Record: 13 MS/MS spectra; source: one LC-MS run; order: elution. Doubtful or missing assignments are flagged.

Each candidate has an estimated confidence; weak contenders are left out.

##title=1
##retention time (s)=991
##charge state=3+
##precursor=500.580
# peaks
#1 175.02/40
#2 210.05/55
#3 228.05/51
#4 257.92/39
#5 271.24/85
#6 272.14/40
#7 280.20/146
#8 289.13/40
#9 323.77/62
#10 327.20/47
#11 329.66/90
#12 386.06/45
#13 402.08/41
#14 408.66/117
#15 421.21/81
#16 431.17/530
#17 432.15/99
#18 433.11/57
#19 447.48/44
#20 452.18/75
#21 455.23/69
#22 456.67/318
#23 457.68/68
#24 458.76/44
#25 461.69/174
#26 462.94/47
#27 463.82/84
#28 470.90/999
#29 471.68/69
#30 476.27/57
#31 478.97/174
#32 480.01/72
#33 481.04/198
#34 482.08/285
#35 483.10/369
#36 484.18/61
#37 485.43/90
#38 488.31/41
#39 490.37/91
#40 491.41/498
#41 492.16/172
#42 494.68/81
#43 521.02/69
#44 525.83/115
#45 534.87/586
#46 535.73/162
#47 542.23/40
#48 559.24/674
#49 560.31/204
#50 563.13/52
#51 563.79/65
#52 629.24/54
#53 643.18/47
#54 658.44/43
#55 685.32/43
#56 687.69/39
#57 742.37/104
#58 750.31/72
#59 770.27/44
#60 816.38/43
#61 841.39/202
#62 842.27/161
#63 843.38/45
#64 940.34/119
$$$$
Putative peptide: STVHSEEAVQGQAR at M+1 (confident)
Explained intensity: 48% | Observed mass: 1498.718 Da (M+1 peak)
Ions assigned: 175.02 = y1, 228.05 = y2-H2O, 280.20 = y5²⁺, 329.66 = y6²⁺, 431.17 = y4, 432.15 = y4 iso1, 461.69 = b9-H2O²⁺, 470.90 = b9²⁺, 485.43 = y9-H2O²⁺, 525.83 = b10-H2O²⁺, 534.87 = b10²⁺, 542.23 = y5-NH3, 559.24 = y5, 560.31 = y5 iso1, 658.44 = y6, 770.27 = b7, 841.39 = b8, 940.34 = b9

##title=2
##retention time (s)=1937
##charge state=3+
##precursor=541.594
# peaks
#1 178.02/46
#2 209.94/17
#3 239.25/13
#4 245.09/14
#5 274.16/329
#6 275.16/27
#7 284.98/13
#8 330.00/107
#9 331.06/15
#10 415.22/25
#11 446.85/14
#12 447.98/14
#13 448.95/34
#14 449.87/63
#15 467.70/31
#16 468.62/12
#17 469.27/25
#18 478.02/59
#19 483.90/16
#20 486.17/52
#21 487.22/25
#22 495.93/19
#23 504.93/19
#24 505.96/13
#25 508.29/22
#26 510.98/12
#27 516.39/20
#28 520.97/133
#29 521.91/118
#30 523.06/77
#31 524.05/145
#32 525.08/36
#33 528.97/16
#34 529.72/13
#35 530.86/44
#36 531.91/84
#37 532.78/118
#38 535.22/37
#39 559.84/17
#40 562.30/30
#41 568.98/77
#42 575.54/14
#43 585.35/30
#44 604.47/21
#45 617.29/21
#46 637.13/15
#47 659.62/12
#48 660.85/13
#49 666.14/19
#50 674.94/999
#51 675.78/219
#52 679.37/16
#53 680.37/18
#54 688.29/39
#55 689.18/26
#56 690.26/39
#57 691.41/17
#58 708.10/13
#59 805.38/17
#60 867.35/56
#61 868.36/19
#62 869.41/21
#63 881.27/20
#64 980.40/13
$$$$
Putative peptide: REEFKDEAMPDVR at M+1 (confident)
Explained intensity: 50% | Observed mass: 1621.760 Da (M+1 peak)
Ions assigned: 274.16 = y2, 330.00 = b8-H2O³⁺, 415.22 = b3, 467.70 = b7²⁺, 469.27 = y4-NH3, 486.17 = y4, 530.86 = y9²⁺, 562.30 = b4, 568.98 = b9²⁺, 604.47 = y10²⁺, 674.94 = b11²⁺, 688.29 = y6, 690.26 = b5, 691.41 = b5 iso1

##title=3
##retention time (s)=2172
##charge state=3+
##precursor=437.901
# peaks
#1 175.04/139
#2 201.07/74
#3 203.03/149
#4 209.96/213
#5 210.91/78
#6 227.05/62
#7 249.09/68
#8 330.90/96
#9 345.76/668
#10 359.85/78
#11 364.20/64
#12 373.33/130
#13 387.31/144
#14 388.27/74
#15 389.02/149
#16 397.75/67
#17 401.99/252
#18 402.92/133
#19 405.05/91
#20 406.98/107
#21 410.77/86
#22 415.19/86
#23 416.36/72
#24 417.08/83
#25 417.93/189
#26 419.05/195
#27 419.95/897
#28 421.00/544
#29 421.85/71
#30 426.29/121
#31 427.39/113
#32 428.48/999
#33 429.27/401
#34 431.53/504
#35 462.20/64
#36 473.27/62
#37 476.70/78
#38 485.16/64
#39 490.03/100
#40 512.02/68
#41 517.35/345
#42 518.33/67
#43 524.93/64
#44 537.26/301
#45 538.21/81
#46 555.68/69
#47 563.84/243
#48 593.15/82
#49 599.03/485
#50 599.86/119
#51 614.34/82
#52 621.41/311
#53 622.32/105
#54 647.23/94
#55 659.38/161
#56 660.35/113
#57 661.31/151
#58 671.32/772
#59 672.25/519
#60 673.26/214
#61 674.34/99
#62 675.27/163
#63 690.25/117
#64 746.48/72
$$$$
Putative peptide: VTHAVLPGM[+15.9949]VDR at M+1 (confident)
Explained intensity: 18% | Observed mass: 1310.681 Da (M+1 peak)
Ions assigned: 175.04 = y1, 201.07 = b2, 345.76 = y6²⁺, 359.85 = b7²⁺, 389.02 = y3, 431.53 = parent-H2O³⁺, 555.68 = y10²⁺, 593.15 = y5, 621.41 = b6, 622.32 = b6 iso1, 690.25 = y6

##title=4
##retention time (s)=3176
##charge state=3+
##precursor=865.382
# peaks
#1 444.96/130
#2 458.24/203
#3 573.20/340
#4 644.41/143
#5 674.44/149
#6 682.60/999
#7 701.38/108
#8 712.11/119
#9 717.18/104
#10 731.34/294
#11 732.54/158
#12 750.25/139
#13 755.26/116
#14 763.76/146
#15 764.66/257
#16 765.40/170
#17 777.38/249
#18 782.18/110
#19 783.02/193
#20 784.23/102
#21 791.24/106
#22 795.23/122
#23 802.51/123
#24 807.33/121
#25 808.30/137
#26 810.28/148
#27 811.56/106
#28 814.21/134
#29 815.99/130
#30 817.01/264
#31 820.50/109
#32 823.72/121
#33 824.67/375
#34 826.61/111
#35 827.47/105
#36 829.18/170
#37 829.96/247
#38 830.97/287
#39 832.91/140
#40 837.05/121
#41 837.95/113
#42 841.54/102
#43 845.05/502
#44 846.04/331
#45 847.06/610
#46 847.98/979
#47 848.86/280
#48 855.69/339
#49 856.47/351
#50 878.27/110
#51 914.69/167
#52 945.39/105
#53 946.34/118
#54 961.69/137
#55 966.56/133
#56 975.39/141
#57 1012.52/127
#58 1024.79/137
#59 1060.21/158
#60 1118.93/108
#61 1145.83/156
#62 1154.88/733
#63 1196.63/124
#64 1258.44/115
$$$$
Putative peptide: DAVPYGTSSYGPSYDSSGASADPSVR at M+1 (probable)
Explained intensity: 23% | Observed mass: 2593.124 Da (M+1 peak)
Ions assigned: 458.24 = y4, 573.20 = y5, 644.41 = y6, 731.34 = y7, 791.24 = b8, 802.51 = y8, 824.67 = b16²⁺, 878.27 = b9, 945.39 = y19²⁺, 946.34 = y10, 966.56 = b20-H2O²⁺, 975.39 = b20²⁺, 1024.79 = y21²⁺, 1154.88 = y23²⁺

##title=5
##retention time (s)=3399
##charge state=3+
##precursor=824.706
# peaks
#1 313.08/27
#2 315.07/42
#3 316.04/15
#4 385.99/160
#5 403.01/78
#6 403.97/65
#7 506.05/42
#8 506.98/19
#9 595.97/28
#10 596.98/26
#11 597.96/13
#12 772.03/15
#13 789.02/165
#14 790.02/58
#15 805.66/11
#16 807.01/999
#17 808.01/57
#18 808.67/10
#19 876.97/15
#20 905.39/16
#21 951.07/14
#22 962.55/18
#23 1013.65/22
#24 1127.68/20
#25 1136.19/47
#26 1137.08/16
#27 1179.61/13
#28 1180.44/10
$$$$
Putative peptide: ISDMTNGDVAANSYHLYEEDVK at M+1 (probable)
Explained intensity: 11% | Observed mass: 2471.096 Da (M+1 peak)
Ions assigned: 789.02 = b15²⁺, 1136.19 = y20²⁺

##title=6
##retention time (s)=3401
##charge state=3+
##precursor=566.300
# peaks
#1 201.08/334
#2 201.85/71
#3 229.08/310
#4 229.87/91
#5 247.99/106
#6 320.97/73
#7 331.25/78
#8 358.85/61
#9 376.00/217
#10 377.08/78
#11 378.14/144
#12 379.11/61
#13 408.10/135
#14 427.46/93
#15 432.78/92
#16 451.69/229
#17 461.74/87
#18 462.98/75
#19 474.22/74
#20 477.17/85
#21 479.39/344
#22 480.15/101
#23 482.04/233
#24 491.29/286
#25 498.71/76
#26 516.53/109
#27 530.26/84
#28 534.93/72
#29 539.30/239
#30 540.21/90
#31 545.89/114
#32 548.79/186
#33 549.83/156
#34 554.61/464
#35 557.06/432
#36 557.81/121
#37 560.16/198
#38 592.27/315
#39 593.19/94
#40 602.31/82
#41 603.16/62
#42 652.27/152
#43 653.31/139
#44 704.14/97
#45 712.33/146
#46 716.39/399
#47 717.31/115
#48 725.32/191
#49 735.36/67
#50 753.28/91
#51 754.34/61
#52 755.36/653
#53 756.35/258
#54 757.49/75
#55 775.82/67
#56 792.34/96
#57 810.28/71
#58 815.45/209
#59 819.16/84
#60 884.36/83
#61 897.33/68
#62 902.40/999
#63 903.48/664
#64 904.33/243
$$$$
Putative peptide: DGTGVHDSIVNQLLTK (likely)
Observed mass: 1695.878 Da
Ions assigned: 247.99 = y2, 331.25 = b4, 358.85 = y6²⁺, 432.78 = b9-H2O²⁺, 474.22 = y4, 491.29 = b10²⁺, 539.30 = b11-H2O²⁺ or a6, 602.31 = y5, 712.33 = y13²⁺, 716.39 = y6, 717.31 = y6 iso1, 725.32 = b14²⁺, 775.82 = b15²⁺, 815.45 = y7

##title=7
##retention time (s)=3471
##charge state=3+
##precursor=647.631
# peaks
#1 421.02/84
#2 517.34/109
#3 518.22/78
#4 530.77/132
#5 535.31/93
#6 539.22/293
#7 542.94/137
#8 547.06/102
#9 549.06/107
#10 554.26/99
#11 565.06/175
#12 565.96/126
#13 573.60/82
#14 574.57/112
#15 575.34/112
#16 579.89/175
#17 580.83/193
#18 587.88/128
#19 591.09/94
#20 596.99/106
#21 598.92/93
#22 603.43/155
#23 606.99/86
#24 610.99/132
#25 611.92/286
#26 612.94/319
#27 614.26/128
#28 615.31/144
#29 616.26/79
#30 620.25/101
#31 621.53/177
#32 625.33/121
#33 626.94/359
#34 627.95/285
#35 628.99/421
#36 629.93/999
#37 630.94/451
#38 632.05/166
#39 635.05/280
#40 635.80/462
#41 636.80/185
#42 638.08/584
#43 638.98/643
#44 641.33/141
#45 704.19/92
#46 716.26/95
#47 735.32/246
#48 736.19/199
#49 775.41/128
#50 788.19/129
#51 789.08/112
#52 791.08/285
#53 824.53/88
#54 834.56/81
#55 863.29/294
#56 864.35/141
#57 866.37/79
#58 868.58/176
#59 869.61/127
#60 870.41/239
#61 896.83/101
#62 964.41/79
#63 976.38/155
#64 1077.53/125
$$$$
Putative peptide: VSDDEVAFLTQGDATDEK at M+1 (possible)
Observed mass: 1939.871 Da (M+1 peak)
Ions assigned: 539.22 = y10²⁺ or b10²⁺, 603.43 = b11²⁺, 612.94 = y11²⁺, 641.33 = parent-H2O³⁺, 716.26 = b7, 735.32 = y7, 775.41 = b15²⁺, 863.29 = y8 or b8, 964.41 = y9, 976.38 = b9, 1077.53 = y10 or b10

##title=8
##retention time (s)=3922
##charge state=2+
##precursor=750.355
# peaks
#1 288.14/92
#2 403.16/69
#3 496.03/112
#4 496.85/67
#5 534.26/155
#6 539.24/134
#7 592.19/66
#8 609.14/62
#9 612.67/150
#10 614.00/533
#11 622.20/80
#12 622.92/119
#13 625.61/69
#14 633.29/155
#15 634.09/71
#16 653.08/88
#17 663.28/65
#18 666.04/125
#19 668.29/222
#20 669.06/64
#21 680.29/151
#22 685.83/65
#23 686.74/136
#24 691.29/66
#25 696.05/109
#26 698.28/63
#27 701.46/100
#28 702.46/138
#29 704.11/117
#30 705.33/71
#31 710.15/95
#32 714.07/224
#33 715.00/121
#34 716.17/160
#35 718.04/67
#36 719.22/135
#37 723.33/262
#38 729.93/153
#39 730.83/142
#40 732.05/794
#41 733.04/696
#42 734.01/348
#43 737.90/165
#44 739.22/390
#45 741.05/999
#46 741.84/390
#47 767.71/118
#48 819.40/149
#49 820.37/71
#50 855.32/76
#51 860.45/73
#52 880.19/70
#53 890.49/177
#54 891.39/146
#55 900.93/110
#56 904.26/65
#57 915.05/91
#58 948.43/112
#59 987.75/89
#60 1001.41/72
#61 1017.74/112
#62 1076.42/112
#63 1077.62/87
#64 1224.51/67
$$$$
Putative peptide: QFFGEAGEVMDIR at M+1 (confident)
Explained intensity: 27% | Observed mass: 1498.695 Da (M+1 peak)
Ions assigned: 288.14 = y2, 403.16 = y3, 534.26 = y4, 592.19 = b5-NH3, 609.14 = b5, 633.29 = y5, 634.09 = y5 iso1, 663.28 = b6-NH3, 680.29 = b6, 685.83 = y12²⁺, 719.22 = b7-H2O, 741.05 = parent-H2O²⁺, 819.40 = y7, 820.37 = y7 iso1, 890.49 = y8, 948.43 = b9-NH3, 1001.41 = y9-H2O, 1076.42 = y10, 1077.62 = y10 iso1

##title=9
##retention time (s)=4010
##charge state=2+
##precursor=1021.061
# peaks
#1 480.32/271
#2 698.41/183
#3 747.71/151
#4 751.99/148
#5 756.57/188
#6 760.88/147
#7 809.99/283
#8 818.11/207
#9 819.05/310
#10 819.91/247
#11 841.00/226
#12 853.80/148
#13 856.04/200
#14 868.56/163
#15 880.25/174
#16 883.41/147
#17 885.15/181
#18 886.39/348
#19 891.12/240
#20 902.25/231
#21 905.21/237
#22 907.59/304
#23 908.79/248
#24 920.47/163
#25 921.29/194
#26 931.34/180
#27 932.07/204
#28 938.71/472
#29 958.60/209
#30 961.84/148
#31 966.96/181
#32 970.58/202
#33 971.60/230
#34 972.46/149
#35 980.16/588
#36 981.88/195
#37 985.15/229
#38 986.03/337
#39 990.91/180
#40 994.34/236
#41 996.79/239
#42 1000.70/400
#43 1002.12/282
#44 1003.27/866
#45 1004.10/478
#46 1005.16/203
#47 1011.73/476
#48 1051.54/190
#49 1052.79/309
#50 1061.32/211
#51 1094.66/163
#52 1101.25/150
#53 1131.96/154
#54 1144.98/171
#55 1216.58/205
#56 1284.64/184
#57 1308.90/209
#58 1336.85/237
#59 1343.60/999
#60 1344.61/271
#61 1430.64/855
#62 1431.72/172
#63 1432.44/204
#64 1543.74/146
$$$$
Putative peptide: SIILAISPANQDIATSDAIK (possible)
Observed mass: 2040.107 Da
Ions assigned: 480.32 = b5-H2O, 698.41 = b7, 1011.73 = parent-H2O²⁺, 1061.32 = y10, 1336.85 = b13, 1343.60 = y13, 1344.61 = y13 iso1, 1430.64 = y14, 1431.72 = y14 iso1, 1543.74 = y15

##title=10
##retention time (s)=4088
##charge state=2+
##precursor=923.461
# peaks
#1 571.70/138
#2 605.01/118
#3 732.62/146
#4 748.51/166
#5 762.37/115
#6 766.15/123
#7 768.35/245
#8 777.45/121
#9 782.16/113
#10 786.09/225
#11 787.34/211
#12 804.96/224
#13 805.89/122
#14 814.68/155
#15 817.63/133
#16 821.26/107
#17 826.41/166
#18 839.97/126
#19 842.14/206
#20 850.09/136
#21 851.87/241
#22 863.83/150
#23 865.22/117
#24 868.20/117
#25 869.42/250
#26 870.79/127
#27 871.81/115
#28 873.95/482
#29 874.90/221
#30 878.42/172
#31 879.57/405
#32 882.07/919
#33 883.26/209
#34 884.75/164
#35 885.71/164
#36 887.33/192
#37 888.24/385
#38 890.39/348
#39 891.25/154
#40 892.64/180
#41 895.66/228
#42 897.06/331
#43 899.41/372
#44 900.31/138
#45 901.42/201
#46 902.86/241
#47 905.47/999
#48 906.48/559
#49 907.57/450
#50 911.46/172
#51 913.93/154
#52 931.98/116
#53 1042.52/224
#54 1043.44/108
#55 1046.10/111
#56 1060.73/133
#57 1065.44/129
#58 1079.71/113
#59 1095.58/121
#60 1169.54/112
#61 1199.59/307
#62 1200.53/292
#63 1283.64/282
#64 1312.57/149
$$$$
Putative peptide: NSDESISALPVDDLIEK at M+1 (possible)
Observed mass: 1844.907 Da (M+1 peak)
Ions assigned: 899.41 = b9-H2O, 900.31 = b9-H2O iso1, 913.93 = parent-H2O²⁺, 1095.58 = b11-H2O or y10-NH3, 1199.59 = y11, 1200.53 = y11 iso1, 1312.57 = y12

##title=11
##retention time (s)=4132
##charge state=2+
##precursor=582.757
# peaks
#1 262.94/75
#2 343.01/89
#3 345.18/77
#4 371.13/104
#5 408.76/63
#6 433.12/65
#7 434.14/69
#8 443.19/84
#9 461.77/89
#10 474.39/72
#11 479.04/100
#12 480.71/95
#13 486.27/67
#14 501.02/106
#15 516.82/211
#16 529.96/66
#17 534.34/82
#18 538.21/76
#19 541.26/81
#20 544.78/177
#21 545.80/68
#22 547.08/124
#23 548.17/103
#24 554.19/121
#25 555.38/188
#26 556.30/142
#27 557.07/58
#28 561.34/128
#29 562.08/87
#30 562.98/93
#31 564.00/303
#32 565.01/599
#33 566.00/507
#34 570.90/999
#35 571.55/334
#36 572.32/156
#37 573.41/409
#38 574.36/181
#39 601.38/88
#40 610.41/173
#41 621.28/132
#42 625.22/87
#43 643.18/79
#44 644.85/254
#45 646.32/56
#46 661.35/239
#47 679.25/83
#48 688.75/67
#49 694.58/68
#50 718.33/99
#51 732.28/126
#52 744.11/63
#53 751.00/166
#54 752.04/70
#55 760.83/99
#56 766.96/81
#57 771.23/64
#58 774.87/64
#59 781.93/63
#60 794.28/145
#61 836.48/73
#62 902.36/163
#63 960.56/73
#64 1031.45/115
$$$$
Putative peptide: SGLIDDMGIED (confident)
Explained intensity: 20% | Observed mass: 1163.499 Da
Ions assigned: 262.94 = y2, 371.13 = b4, 433.12 = y4, 486.27 = b5, 564.00 = y5, 573.41 = parent-H2O²⁺, 601.38 = b6, 679.25 = y6, 732.28 = b7, 771.23 = b8-H2O, 794.28 = y7, 902.36 = b9, 1031.45 = b10

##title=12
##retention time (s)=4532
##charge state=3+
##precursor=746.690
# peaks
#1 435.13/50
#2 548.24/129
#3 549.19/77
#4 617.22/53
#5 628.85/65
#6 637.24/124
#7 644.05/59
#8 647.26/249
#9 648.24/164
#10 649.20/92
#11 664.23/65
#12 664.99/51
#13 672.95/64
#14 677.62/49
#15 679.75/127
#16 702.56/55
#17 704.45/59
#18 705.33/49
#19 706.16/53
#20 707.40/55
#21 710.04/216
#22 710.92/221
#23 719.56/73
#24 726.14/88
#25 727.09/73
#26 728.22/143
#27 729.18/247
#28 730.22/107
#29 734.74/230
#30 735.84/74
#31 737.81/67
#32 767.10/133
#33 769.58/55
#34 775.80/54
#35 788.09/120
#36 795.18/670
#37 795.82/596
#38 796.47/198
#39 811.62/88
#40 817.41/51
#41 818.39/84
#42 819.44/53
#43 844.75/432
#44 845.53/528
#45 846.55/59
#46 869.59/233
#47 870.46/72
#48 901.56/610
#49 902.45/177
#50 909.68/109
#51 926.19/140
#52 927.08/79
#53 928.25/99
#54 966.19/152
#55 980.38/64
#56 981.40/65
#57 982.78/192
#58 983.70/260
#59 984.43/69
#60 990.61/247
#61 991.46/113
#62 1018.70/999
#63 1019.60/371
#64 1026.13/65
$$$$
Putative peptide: WAEIYGDFFKPSSYLEER at M+1 (likely)
Observed mass: 2237.048 Da (M+1 peak)
Ions assigned: 788.09 = y13²⁺, 796.47 = y6, 817.41 = b7-H2O, 869.59 = y14²⁺, 926.19 = y15²⁺, 980.38 = y8, 990.61 = y16²⁺, 1026.13 = y17²⁺

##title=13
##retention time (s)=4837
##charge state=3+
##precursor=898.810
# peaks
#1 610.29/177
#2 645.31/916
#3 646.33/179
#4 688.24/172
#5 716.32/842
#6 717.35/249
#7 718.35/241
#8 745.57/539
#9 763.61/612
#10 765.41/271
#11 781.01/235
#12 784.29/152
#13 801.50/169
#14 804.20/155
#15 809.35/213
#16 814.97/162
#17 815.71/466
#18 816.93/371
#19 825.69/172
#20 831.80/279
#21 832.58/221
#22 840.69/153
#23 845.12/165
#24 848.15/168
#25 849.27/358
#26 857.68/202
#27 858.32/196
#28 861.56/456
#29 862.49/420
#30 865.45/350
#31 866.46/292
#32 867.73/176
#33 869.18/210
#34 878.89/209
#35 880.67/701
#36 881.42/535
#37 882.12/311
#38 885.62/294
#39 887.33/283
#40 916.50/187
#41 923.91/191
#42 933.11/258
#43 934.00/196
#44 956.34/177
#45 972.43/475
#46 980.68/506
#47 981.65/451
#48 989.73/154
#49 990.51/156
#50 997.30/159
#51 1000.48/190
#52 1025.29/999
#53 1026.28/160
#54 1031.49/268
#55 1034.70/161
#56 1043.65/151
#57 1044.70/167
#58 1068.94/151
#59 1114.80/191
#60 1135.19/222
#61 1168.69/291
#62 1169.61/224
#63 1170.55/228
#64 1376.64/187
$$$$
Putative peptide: AAIVASGGPTFPVPLGNLDSLAPASQDK at M+1 (probable)
Explained intensity: 40% | Observed mass: 2693.408 Da (M+1 peak)
Ions assigned: 645.31 = y6, 646.33 = y6 iso1, 716.32 = y7, 717.35 = y7 iso1, 763.61 = y15²⁺, 861.56 = y17²⁺, 880.67 = b19-H2O²⁺, 916.50 = y9, 933.11 = b20²⁺, 972.43 = b11, 980.68 = b21-H2O²⁺, 989.73 = b21²⁺, 1025.29 = b22²⁺, 1031.49 = y10, 1168.69 = b13, 1169.61 = b13 iso1, 1170.55 = y24²⁺

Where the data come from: Digested with trypsin. Frag. method: CID. MS2 resolution: low (0.5 m/z tolerance).